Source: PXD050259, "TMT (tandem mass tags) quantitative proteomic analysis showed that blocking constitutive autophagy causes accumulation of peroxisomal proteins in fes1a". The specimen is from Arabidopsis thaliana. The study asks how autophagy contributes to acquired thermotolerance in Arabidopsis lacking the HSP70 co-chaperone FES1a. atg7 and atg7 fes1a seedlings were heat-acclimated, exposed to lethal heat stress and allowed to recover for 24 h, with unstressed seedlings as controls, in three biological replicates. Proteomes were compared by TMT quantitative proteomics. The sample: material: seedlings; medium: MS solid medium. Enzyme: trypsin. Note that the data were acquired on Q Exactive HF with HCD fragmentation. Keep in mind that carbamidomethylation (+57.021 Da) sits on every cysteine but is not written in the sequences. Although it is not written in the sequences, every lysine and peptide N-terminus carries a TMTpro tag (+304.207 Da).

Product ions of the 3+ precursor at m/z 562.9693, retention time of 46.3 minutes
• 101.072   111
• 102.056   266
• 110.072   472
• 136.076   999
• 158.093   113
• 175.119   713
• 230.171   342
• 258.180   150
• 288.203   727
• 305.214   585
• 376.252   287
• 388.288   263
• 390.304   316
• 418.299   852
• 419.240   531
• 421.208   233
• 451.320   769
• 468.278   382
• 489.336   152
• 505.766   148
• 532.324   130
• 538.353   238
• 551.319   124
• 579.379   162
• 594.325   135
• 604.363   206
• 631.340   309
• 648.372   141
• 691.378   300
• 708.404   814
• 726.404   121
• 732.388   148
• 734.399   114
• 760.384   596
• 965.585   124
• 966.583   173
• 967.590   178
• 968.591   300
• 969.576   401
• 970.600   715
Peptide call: ALDNDQGHIPFR
Estimated probability: 0.99
Runners-up: n/a
Calculated monoisotopic mass: 1685.8810 Da; Matched intensity: 25%; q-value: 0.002
Ion assignments:
mz,ion
175.119,y1
419.240,y3
532.324,y4
726.404,y6
376.252,b1
489.336,b2
604.363,b3
158.093,y1-NH3
101.072,imm. Q
110.072,imm. H
305.214,tag ion